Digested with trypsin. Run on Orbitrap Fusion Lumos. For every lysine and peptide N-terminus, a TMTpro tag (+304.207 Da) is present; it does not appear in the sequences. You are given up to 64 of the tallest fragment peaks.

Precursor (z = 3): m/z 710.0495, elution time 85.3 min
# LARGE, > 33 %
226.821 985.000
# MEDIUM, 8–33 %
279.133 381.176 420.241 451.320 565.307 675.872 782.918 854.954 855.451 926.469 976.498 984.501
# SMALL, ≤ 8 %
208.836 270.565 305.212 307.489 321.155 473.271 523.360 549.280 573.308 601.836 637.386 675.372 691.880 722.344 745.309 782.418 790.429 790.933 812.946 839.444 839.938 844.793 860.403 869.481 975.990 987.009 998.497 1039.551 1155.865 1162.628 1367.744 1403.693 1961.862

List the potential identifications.
DEGRDVLLFVDNIYR, almost certain

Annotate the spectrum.
mz,ion
565.31,y4
926.47,y7
1039.55,y8
790.43,y13 2+
854.95,y14 2+
420.24,b1
549.28,b2
976.50,b6
601.84,b8 2+
675.37,b9 2+
782.42,b11 2+
839.44,b12 2+
321.16,y2-NH3
860.40,b5-NH3
305.21,intact tag
675.87,b9 2+ isotope
782.92,b11 2+ isotope
790.93,y13 2+ isotope
855.45,y14 2+ isotope

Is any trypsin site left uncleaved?
1, namely after R4.

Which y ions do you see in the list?
y4, y7, y8, y13 and y14.